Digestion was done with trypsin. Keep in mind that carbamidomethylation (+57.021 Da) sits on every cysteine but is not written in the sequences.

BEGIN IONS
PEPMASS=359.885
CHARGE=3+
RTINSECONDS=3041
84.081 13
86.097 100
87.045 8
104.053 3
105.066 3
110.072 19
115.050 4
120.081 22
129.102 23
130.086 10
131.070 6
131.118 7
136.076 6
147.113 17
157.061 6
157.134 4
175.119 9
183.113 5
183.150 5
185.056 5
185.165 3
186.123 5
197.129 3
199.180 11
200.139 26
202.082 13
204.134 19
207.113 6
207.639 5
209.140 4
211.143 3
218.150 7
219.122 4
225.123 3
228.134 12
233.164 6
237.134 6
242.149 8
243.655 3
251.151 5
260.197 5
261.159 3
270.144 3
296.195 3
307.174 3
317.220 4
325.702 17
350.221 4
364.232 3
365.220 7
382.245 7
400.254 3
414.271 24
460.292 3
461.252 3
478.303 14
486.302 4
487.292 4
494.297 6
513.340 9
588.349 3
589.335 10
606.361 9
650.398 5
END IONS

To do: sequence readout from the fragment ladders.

The neutral mass calculated from the precursor m/z 359.885 and charge 3+ is 1076.633 Da.

y ions: C-terminus first, starting mass water plus a proton (19.018):
y1 147.113: +128.095 = K
y2 204.134: +57.021 = G
y3 317.220: +113.086 = L/I
y4 414.271: +97.051 = P
y5 513.340: +99.069 = V
y6 650.398: +137.058 = H
Taking the last y ion from MH+ leaves 427.24 = a gap (residues unknown)

What the steps support is {427.24}HVPLGK; they leave the rest open. L = Leu or Ile.

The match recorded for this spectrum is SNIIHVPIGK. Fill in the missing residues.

SNII accounts for the 427.24 gap (calc. 427.243).
Total: 1076.634 Da calculated, 1076.633 Da from the precursor.

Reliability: 0.99
Fragment ions: 147.113 y1; 204.134 y2; 317.220 y3; 414.271 y4; 207.639 y4²⁺; 513.340 y5; 650.398 y6; 325.702 y6²⁺; 382.245 y7²⁺; 202.082 b2; 129.102 y1-H2O; 130.086 y1-NH3; 186.123 y2-H2O; 487.292 y9-NH3²⁺; 185.056 b2-NH3; 183.150 int PI-CO; 197.129 int VP; 200.139 int NI-CO; 209.140 int HV-CO; 211.143 int PI; 228.134 int NI; 237.134 int HV; 251.151 int IH; 350.221 int IHV; 364.232 int IIH; 84.081 imm. K-NH3; 86.097 imm. L/I; 110.072 imm. H